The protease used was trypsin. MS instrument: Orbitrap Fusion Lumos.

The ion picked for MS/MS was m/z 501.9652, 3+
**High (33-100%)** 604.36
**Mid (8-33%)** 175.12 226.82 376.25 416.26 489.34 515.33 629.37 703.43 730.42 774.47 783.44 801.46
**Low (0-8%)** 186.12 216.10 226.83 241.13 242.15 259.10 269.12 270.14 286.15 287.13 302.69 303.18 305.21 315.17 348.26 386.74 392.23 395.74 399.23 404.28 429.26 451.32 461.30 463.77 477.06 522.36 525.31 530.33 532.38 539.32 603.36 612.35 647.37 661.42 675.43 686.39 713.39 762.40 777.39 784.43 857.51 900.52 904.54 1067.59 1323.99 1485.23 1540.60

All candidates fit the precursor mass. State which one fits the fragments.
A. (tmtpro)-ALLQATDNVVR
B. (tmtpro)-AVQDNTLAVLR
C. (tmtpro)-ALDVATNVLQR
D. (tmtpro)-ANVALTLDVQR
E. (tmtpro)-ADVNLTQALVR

C fits best.

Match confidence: confident
Annotated peaks: 175.12 is y1, 216.10 is internal-TN, 242.15 is internal-LQ, 269.12 is internal-ATN-H2O, 286.15 is y2-NH3, 287.13 is internal-ATN, 303.18 is y2, 305.21 is cleaved tag, 315.17 is internal-TNV, 348.26 is a1, 376.25 is b1, 392.23 is y7-H2O++, 399.23 is y3-NH3, 416.26 is y3, 489.34 is b2, 515.33 is y4, 604.36 is b3, 612.35 is y5-NH3, 629.37 is y5, 675.43 is a4, 703.43 is b4, 713.39 is y6-NH3, 730.42 is y6, 774.47 is b5, 783.44 is y7-H2O, 784.43 is y7-NH3, 801.46 is y7, 857.51 is b6-H2O, 900.52 is y8